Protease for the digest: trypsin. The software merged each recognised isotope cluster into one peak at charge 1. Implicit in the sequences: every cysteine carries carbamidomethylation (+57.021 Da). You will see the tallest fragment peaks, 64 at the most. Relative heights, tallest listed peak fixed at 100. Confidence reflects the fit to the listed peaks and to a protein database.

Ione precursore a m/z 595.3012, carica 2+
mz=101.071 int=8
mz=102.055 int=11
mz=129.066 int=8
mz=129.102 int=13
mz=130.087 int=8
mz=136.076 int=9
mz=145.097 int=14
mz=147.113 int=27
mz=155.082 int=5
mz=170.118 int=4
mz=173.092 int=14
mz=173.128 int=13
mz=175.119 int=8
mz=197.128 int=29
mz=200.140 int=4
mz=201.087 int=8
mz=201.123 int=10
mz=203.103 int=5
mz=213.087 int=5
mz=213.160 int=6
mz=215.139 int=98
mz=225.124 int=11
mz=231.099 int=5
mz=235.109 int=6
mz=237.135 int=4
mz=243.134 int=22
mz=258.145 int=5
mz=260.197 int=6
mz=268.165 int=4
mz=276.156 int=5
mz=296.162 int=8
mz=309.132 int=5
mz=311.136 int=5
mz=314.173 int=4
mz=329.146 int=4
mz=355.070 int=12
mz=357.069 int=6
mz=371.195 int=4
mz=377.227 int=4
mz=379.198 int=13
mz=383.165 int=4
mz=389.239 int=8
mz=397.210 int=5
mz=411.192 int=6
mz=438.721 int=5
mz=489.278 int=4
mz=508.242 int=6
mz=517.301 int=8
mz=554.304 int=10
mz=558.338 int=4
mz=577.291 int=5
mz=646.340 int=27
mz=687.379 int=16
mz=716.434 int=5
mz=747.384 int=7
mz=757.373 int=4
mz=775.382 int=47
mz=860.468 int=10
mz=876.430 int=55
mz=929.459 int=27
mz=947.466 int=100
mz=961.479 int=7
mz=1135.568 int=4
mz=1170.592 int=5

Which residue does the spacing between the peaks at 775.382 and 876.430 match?
The residue matching the gap of 101.048 is threonine (T), residue mass 101.048.

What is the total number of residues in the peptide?
Residue count: 10.

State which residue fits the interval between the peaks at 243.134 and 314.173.
gap=71.039; residue=alanine (A); residue mass=71.037

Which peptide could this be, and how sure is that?
EIATEEQLEK
Posterior probability: 99%

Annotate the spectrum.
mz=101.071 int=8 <immonium Q>
mz=102.055 int=11 <a1>
mz=129.066 int=8 <?>
mz=129.102 int=13 <y1-H2O>
mz=130.087 int=8 <y1-NH3>
mz=136.076 int=9 <?>
mz=145.097 int=14 <int(AT-CO)>
mz=147.113 int=27 <y1>
mz=155.082 int=5 <int(AT-H2O)>
mz=170.118 int=4 <?>
mz=173.092 int=14 <int(AT)>
mz=173.128 int=13 <?>
mz=175.119 int=8 <?>
mz=197.128 int=29 <?>
mz=200.140 int=4 <?>
mz=201.087 int=8 <?>
mz=201.123 int=10 <?>
mz=203.103 int=5 <int(TE-CO)>
mz=213.087 int=5 <int(TE-H2O)>
mz=213.160 int=6 <?>
mz=215.139 int=98 <a2>
mz=225.124 int=11 <b2-H2O>
mz=231.099 int=5 <int(TE)>
mz=235.109 int=6 <?>
mz=237.135 int=4 <?>
mz=243.134 int=22 <b2>
mz=258.145 int=5 <y2-H2O>
mz=260.197 int=6 <?>
mz=268.165 int=4 <?>
mz=276.156 int=5 <y2>
mz=296.162 int=8 <b3-H2O>
mz=309.132 int=5 <?>
mz=311.136 int=5 <?>
mz=314.173 int=4 <b3>
mz=329.146 int=4 <?>
mz=355.070 int=12 <?>
mz=357.069 int=6 <?>
mz=371.195 int=4 <int(EQL)>
mz=377.227 int=4 <?>
mz=379.198 int=13 <?>
mz=383.165 int=4 <?>
mz=389.239 int=8 <y3>
mz=397.210 int=5 <b4-H2O>
mz=411.192 int=6 <?>
mz=438.721 int=5 <y7(2+)>
mz=489.278 int=4 <?>
mz=508.242 int=6 <?>
mz=517.301 int=8 <y4>
mz=554.304 int=10 <?>
mz=558.338 int=4 <?>
mz=577.291 int=5 <?>
mz=646.340 int=27 <y5>
mz=687.379 int=16 <?>
mz=716.434 int=5 <?>
mz=747.384 int=7 <?>
mz=757.373 int=4 <y6-H2O>
mz=775.382 int=47 <y6>
mz=860.468 int=10 <?>
mz=876.430 int=55 <y7>
mz=929.459 int=27 <y8-H2O>
mz=947.466 int=100 <y8>
mz=961.479 int=7 <?>
mz=1135.568 int=4 <?>
mz=1170.592 int=5 <?>

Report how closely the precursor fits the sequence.
With a calculated m/z of 595.3010, the error comes to +0.4 ppm.

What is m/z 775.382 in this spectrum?
m/z: 775.382 | Ion: y6 | Description: the last 6 residues (EEQLEK), charge 1+

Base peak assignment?
Ion: y8. m/z: 947.466. Corresponds to the last 8 residues (ATEEQLEK), charge 1+.